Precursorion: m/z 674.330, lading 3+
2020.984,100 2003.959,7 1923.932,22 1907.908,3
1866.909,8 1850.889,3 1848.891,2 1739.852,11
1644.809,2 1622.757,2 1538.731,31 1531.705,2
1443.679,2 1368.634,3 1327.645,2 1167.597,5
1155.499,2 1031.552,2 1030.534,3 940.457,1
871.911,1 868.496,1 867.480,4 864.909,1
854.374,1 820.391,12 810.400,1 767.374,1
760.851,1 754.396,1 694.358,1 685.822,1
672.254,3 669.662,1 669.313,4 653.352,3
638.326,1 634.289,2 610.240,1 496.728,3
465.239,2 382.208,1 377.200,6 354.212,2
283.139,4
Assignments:
  283.139 b3
  354.212 a4
  377.200 y3
  382.208 b4
  465.239 b5-H2O
  634.289 b11²⁺
  653.352 y5
  672.254 int. PNC(cam)HY
  694.358 b7
  754.396 y6
  760.851 y12-H2O²⁺
  820.391 y13²⁺
  854.374 b8
  864.909 b15-NH3²⁺
  867.480 y7
  1030.534 y8
  1167.597 y9
  1327.645 y10
  1368.634 b12
  1531.705 b13
  1538.731 y12
  1622.757 y13-NH3
  1644.809 b14
  1848.891 y15-H2O
  1866.909 y15
  1923.932 y16
  2020.984 p
Putative peptide: PGQVTPNC(cam)HYLTYITEK 99%
Molecular formula: C90H137N23O28S; Intensity explained: 83%; From protein: Inactive ribonuclease-like protein 10 (Rnase10, Q9D5A9); Position in protein: 177-193; Species: Mus musculus; Neutral mass: 2019.968 Da

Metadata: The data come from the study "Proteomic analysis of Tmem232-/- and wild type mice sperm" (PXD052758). Organism of origin: Mus musculus. Experimental condition: material: sperm from caudal epididymis; time: 8 weeks old; multiplexed genotypes: Tmem232 knockout and wild type. The peptides come from proteins digested with trypsin. Spectra from timsTOF Pro. Where isotope peaks gave a fragment's charge, it was converted to its singly charged m/z.